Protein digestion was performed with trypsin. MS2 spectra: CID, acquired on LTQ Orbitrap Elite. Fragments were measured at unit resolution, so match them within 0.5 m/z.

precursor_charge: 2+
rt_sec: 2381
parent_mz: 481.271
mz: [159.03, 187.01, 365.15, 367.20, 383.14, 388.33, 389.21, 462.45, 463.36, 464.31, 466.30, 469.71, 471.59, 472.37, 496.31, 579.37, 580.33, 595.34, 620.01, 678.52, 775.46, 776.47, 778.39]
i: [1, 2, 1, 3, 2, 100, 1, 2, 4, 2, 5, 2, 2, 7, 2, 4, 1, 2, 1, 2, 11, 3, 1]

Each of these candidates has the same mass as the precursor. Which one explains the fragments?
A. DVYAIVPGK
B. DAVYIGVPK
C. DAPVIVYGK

Candidate C.

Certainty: secure
What each peak is:
  365.15 b4-H2O
  367.20 y3
  383.14 b4
  388.33 y7^2
  466.30 y4
  472.37 prec-H2O^2
  496.31 b5
  579.37 y5
  580.33 y5 13C
  595.34 b6
  678.52 y6
  775.46 y7
  776.47 y7 13C